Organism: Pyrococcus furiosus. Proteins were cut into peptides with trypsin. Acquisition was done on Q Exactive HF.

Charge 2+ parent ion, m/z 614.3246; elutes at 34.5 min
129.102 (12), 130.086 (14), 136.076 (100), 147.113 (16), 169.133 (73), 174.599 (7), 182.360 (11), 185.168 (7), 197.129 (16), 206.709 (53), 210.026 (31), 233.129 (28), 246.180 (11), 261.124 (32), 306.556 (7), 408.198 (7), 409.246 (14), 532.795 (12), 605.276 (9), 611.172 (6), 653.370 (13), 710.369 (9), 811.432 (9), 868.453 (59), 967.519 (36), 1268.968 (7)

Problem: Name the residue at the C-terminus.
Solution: Lysine, K.

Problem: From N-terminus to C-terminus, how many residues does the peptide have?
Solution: Residue count: 11.

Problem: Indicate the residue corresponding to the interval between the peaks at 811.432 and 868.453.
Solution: Gap 57.021: glycine (G), residue mass 57.021.

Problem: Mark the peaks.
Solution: 129.10 (y1-H2O+); 130.09 (y1-NH3+); 136.08 (imm(Y)); 147.11 (y1+); 169.13 (internal-PV-CO); 197.13 (internal-PV); 233.13 (a2+); 246.18 (y2+); 261.12 (b2+); 409.25 (y3+); 532.80 (y10++); 653.37 (y5+); 811.43 (y7+); 868.45 (y8+); 967.52 (y9+)

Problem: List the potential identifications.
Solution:
1) YPVGTGPFYVK, 99%

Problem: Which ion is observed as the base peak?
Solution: m/z 136.076 is assigned as imm(Y), that is, the immonium ion of tyrosine.

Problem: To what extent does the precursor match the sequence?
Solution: That is an error of +0.9 ppm, since the calculated m/z is 614.3241.